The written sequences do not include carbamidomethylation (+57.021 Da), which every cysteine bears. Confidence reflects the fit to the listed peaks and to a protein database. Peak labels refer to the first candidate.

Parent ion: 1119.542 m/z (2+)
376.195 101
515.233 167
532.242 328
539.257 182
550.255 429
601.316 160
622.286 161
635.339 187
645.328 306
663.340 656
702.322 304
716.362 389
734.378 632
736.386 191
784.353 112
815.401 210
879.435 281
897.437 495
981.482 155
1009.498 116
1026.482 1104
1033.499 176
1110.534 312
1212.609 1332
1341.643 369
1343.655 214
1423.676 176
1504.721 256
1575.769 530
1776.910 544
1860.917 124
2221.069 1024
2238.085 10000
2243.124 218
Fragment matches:
- y3, 376.195
- b5-18, 532.242
- y4, 539.257
- b5, 550.255
- a6, 635.339
- b6-18, 645.328
- b6, 663.340
- y5, 702.322
- b7-18, 716.362
- b7, 734.378
- y6, 815.401
- b8-18, 879.435
- b8, 897.437
- y17^2, 981.482
- b9, 1026.482
- p-18^2, 1110.534
- y10, 1212.609
- y11, 1341.643
- b13, 1423.676
- y12, 1504.721
- y13, 1575.769
- y16, 1860.917
- p, 2238.085
Candidate: EFTTAIAYEPSNVIYYSNR
Estimated probability: 0.99
Chemical formula: C102H148N24O33; Monoisotopic mass: 2237.0641 Da; Share of listed intensity explained: 86%; Bond coverage: 11 of 18; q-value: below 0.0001; Measured neutral mass: 2237.069 Da; Order not fixed by the main ion series: E1-F2, T4-A5, P10-V13, S17-R19

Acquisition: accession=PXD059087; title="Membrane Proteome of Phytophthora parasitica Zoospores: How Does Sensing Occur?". The sample was obtained from Phytophthora nicotianae. Recorded for this sample: material: zoospore flagella membrane fraction; time: zoospore stage; medium: V8 liquid medium, then 2% water agar for 7 days, zoospores released in water; extract: membrane-enriched (Mem-PER), SDS-PAGE gel band in-gel tryptic digest. The proteins were cleaved with trypsin. Mass spectrometer: timsTOF Pro.